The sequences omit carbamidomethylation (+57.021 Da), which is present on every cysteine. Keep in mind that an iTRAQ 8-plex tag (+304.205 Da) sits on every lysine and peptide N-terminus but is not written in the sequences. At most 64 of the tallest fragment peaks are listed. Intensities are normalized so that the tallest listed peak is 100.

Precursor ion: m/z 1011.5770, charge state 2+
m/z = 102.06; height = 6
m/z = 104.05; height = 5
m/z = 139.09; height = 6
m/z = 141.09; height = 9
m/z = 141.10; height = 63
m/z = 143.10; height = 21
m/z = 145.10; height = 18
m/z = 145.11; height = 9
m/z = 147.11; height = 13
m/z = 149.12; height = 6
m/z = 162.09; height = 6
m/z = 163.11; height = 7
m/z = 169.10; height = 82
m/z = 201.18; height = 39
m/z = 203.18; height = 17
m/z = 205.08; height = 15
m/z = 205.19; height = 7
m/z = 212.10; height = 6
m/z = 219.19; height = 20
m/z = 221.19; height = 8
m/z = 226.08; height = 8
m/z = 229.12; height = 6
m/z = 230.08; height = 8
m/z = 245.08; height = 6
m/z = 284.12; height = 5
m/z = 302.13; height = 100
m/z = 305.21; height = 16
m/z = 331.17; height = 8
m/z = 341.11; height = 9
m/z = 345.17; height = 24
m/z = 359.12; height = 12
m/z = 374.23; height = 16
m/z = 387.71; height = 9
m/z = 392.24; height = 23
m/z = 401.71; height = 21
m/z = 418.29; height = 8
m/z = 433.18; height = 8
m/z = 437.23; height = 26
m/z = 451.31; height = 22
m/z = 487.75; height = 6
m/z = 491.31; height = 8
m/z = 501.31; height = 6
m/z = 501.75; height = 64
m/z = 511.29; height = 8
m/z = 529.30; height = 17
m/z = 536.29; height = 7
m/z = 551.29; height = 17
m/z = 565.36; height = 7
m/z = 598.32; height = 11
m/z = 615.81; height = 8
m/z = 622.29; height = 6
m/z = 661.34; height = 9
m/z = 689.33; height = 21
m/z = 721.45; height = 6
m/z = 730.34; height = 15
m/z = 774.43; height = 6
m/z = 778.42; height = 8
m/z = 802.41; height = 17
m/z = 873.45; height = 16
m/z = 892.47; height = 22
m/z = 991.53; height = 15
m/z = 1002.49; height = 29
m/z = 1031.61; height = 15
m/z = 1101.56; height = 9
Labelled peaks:
102.06  imm E
305.21  whole tag
392.24  b1
451.31  y1
536.29  b3
565.36  y2
721.45  y4
778.42  b5
892.47  b6
991.53  b7
1031.61  y7
First choice: SGSLENVPNVGVNK, 90%
PTMs: only the fixed ones; Elemental formula: C73[13C]14H148N24[15N]2O28; Calculated monoisotopic mass: 2021.1367 Da; Intensity explained: 14%; Bond coverage: 8 of 13; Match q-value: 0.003; Source protein: Biliverdin reductase A (BLVRA, P53004); Location: 235-248; Precursor neutral mass: 2021.139 Da; Order taken from the database: G2-S3, L4-E5, P8-V10, G11-V12

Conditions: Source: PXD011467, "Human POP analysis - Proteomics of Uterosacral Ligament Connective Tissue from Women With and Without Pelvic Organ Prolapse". The material is from Homo sapiens. The sample: material: uterosacral ligament connective tissue. Enzymatic digestion was performed using trypsin. Spectrometer: Q Exactive.